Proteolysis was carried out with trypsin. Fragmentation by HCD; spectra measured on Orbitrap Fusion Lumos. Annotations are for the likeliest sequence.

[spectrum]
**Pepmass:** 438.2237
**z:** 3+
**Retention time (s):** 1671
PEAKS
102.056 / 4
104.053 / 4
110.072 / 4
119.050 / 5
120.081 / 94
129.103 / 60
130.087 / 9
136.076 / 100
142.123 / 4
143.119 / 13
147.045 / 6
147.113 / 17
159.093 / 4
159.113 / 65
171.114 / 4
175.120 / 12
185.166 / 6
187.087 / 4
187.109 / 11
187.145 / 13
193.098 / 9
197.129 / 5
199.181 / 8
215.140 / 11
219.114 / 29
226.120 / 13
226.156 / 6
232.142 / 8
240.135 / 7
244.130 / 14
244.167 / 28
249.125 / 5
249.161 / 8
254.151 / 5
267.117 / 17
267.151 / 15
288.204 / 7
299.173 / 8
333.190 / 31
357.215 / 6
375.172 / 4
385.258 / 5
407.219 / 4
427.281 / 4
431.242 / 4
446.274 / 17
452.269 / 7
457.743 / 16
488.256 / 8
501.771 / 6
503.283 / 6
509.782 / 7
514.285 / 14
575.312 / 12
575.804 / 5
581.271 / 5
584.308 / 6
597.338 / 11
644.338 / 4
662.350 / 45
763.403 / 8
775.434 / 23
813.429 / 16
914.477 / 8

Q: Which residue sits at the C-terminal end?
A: It is arginine (R).

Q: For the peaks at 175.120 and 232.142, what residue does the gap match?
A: The residue mass of glycine (G) is 57.021, which matches the gap of 57.022.

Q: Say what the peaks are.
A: 175.12: y1, 232.14: y2, 333.19: y3, 446.27: y4, 575.31: y5, 662.35: y6, 775.43: y7, 452.27: y8 2+, 509.78: y9 2+, 644.34: y6-H2O, 267.12: a2, 357.22: int DKI, 375.17: int MDK, 488.26: int MDKI, 102.06: imm E, 104.05: imm M, 136.08: imm Y

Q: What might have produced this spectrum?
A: {"YMDKISEITGR": 0.99}

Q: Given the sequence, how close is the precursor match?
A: theoretical_mz=438.2237; error=0.0 ppm.

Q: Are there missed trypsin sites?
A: It contains 1, located after K4.

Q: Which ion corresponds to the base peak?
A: At m/z 136.076: imm Y, corresponding to the immonium ion of tyrosine.

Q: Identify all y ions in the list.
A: y1, y2, y3, y4, y5, y6, y7, y8 and y9.